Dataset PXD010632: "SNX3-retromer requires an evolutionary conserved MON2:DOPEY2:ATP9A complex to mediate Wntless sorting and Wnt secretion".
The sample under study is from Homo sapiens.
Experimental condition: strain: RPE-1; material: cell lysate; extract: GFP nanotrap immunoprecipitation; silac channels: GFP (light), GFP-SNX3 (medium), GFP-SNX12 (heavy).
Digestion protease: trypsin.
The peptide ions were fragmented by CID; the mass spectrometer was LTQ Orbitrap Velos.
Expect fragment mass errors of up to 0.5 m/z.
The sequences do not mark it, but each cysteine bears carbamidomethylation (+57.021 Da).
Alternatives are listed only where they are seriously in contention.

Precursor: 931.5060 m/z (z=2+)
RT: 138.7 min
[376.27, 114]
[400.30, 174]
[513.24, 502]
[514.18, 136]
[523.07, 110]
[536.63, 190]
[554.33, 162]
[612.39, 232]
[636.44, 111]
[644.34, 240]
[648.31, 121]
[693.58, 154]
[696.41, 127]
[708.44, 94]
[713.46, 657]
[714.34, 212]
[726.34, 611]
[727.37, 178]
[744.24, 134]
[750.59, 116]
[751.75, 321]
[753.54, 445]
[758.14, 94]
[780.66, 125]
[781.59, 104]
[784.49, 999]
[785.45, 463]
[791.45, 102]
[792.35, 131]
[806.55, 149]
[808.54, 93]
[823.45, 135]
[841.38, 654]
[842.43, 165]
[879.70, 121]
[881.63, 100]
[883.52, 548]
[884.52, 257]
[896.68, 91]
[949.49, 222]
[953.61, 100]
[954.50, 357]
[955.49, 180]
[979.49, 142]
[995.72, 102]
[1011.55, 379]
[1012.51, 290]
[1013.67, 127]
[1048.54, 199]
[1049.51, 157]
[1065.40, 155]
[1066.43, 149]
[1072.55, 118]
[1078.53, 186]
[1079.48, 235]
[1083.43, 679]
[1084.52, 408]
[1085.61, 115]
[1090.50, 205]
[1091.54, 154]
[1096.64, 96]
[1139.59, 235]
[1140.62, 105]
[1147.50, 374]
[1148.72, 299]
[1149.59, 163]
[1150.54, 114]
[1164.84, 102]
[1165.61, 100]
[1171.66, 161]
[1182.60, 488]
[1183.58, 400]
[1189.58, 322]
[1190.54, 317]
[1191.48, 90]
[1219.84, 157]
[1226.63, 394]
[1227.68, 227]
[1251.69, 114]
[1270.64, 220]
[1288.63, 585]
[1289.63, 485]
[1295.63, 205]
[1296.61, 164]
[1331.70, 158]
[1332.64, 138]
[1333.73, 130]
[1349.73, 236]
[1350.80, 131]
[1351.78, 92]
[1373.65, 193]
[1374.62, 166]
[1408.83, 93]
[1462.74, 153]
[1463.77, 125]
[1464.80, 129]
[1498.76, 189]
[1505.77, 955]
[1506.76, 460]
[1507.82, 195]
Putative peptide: LFDIFSQQVATVIQSR[Label:13C(6)15N(4)] [secure, 99%]
Elemental formula: C78[13C]6H134N18[15N]4O25; Calculated monoisotopic mass: 1860.9973 Da; Matched intensity: 33%; Bond coverage: 11 of 15; Protein: Vacuolar protein sorting-associated protein 35 (VPS35, Q96QK1); Species: Homo sapiens
Identified fragments: y3 (400.30), y4 (513.24), y5 (612.39), y6 (713.46), y7 (784.49), y8 (883.52), y9 (1011.55), y10 (1139.59), y11 (1226.63), y12 (1373.65), b3 (376.27), b5 (636.44), b8 (979.49), b9 (1078.53), b12 (1349.73), b13 (1462.74), y6-NH3 (696.41), b12-H2O (1331.70), a7 (823.45), y4 13C (514.18), y6 13C (714.34), y7 13C (785.45), y8 13C (884.52), y9 13C (1012.51), y10 13C (1140.62), y11 13C (1227.68), b12 13C (1350.80), y12 13C (1374.62), b13 13C (1463.77)